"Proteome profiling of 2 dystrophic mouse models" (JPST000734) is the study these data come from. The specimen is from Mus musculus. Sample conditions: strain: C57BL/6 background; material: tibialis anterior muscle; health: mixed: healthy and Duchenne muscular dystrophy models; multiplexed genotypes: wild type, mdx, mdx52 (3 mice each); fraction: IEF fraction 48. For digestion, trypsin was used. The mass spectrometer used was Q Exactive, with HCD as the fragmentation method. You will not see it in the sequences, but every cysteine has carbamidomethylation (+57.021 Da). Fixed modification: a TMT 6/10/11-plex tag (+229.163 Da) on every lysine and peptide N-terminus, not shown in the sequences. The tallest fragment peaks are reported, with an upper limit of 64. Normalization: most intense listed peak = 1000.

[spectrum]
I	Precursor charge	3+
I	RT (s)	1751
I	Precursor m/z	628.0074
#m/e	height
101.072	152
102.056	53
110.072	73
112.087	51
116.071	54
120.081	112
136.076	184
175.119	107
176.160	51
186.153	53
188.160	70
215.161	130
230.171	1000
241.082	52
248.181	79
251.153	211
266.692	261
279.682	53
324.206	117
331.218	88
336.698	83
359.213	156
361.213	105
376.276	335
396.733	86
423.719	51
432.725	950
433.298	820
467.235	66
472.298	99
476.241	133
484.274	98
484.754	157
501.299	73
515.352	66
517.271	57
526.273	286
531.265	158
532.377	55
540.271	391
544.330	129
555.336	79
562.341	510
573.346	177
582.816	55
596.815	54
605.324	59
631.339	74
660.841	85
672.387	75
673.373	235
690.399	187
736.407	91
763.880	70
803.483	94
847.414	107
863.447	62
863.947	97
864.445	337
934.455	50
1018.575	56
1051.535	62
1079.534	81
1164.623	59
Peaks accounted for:
  101.072 immonium Q
  102.056 immonium E
  112.087 immonium R-NH3
  120.081 immonium F
  230.171 tag ion
  251.153 b2(2+)
  336.698 y4-H2O(2+)
  376.276 y1
  423.719 b5-H2O(2+)
  432.725 b5(2+)
  433.298 y2
  467.235 b6-H2O(2+)
  476.241 b6(2+)
  484.274 b2-NH3
  501.299 b2
  531.265 b7-H2O(2+)
  540.271 b7(2+)
  544.330 y3-H2O
  562.341 y3
  596.815 b8(2+)
  631.339 b3-NH3
  660.841 b9(2+)
  672.387 y4-H2O
  673.373 y4-NH3
  690.399 y4
  803.483 y5
  847.414 b5-NH3
  864.445 b5
  934.455 b6-NH3
  1018.575 y7
  1051.535 a7
  1079.534 b7
First choice: RDFTDSQLQEGK [99%]
Formula: C75[13C]8H134N20[15N]2O27 | Calculated mass: 1880.9998 Da | Mass error: +0.3 ppm | Intensity explained: 68% | Cleavages seen: 8 of 11 | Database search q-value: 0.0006 | Taxon: Mus musculus | Observed mass: 1881.000 Da